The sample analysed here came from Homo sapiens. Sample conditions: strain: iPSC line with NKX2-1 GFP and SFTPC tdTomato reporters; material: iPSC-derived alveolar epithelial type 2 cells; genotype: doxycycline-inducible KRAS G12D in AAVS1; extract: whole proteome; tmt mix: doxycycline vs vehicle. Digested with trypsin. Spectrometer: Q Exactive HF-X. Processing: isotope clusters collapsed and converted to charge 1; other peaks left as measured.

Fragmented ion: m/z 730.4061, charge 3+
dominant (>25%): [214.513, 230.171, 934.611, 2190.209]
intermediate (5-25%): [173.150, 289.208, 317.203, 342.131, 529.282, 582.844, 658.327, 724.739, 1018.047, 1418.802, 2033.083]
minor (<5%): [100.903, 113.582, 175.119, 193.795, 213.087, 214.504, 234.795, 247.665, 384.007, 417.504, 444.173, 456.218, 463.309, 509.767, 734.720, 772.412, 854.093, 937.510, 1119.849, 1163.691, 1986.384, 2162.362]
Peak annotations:
463.309,y2 +SK[+229.1629]
934.611,y5 +GGK[+229.1629]
1163.691,y8 +GGD
1418.802,y11 +PSA
317.203,b1 +[+229.1629]-S
529.282,b3 +PD
658.327,b4 +E
289.208,a1
724.739,prec-NH3³⁺
342.131,internal PDE
230.171,tag ion
Ranking:
1. [+229.1629]-SPDELPSAGGDGGK[+229.1629]SK[+229.1629]: strong
Formula: C85[13C]12H160N21[15N]3O32 | Calculated monoisotopic mass: 2188.1944 Da | Mass error: +0.9 ppm | Bonds covered: 7 of 15 | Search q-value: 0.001 | Precursor neutral mass: 2188.196 Da